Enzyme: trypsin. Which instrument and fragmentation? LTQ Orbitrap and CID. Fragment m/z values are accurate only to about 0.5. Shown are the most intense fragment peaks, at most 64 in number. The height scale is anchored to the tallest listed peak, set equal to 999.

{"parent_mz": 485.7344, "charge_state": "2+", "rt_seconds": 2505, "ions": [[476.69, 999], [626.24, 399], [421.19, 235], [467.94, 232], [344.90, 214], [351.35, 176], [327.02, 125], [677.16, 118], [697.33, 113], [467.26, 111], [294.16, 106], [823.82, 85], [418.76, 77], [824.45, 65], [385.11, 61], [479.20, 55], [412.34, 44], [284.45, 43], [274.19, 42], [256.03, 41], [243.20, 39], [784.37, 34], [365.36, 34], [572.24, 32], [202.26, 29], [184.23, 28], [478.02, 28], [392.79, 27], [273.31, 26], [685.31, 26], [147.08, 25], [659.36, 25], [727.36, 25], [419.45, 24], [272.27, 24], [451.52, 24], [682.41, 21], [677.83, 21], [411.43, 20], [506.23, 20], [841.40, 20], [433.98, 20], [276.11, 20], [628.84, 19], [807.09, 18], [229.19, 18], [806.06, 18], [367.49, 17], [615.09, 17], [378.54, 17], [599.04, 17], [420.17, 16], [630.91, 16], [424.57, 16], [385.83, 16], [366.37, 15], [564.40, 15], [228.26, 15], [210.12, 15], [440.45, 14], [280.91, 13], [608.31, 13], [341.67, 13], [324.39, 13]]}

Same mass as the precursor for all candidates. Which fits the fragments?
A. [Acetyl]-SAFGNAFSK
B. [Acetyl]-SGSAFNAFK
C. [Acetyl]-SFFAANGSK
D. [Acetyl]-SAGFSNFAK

B fits best.

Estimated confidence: almost certain, 99%
Peak annotations: y1 = 147.08; b3-H2O = 256.03; b3 = 274.19; y2 = 294.16; b4-H2O = 327.02; b4 = 344.90; y3 = 365.36; y7^2 = 392.79; y8^2 = 421.19; prec-H2O^2 = 476.69; y4 = 479.20; y5 = 626.24; b7-H2O = 659.36; b7 = 677.16; y6 = 697.33; y7 = 784.37